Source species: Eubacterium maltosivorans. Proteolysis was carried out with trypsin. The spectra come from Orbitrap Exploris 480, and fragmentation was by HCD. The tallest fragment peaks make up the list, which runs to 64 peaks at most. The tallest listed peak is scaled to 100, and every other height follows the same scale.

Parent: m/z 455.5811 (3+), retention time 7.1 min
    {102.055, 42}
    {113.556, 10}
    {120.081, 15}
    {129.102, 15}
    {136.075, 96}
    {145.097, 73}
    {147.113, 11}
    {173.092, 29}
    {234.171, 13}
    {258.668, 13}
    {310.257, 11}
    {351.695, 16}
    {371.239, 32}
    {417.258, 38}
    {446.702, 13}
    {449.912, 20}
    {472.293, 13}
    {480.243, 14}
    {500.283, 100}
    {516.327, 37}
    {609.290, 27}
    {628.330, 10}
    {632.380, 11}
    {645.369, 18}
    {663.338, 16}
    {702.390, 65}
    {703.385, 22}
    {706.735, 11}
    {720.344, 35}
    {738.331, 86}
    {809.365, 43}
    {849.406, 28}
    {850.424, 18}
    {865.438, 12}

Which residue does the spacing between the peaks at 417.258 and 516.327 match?
Gap: 99.069 | Match: valine (V) | Residue mass: 99.068

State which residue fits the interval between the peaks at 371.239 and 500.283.
The gap is 129.044, which matches glutamate (E), residue mass 129.043.

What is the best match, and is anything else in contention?
* RTLEYGEVNKR - near certain

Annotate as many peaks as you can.
417.258,y3 +NKR
516.327,y4 +V
258.668,y4++
645.369,y5 +E
702.390,y6 +G
351.695,y6++
865.438,y7 +Y
371.239,b3 +RTL
500.283,b4 +E
663.338,b5 +Y
849.406,b7 +GE
628.330,y5-NH3
449.912,precursor-NH3+++
102.055,imm E
136.075,imm Y

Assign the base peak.
Ion: b4. m/z: 500.283. Corresponds to the first 4 residues (RTLE), charge 1+.

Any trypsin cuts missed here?
The enzyme failed to cut after R1 and K10, giving a count of 2.

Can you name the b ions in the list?
b3, b4, b5 and b7.

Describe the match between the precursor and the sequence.
Compared with the calculated m/z (455.5809), the error amounts to +0.5 ppm.